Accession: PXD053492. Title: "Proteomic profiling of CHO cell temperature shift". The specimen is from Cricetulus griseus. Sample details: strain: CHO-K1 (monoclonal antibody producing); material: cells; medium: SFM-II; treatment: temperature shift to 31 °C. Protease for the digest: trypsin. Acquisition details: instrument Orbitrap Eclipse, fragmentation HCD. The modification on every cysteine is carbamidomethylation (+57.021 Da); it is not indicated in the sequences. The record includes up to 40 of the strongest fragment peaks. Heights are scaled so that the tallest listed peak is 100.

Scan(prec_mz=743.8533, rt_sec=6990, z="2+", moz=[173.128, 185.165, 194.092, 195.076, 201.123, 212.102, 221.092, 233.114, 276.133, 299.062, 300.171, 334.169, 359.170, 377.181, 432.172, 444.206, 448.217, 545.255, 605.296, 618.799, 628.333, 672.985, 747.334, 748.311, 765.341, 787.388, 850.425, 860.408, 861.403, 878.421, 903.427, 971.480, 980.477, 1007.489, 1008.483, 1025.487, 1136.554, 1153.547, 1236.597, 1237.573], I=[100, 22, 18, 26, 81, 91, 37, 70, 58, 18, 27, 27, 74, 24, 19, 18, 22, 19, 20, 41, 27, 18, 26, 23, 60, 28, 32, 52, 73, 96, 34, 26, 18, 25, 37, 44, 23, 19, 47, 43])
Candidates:
* YGINTTDIFQTVD, 99%
Mods: none
Elemental formula: C66H99N15O24
Theoretical neutral mass: 1485.6987 Da
Precursor mass error: -4.5 ppm
Explained intensity: 67%
Bond coverage: 7 of 12
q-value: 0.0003
From protein: Transgelin (Tagln2, G3H7Z2)
Measured neutral mass: 1485.692 Da
Peptide ends: one end was not made by the enzyme
Identified fragments: 173.128 -> TV-CO internal; 201.123 -> TV internal; 221.092 -> b2; 233.114 -> y2; 276.133 -> FQ internal; 359.170 -> FQT-H2O internal; 377.181 -> FQT internal; 432.172 -> NTTD internal; 444.206 -> y4-H2O; 448.217 -> b4; 747.334 -> b7-H2O; 748.311 -> b7-NH3; 765.341 -> b7; 850.425 -> a8; 860.408 -> b8-H2O; 861.403 -> b8-NH3; 878.421 -> b8; 1007.489 -> b9-H2O; 1025.487 -> b9; 1153.547 -> b10; 1236.597 -> b11-H2O; 1237.573 -> b11-NH3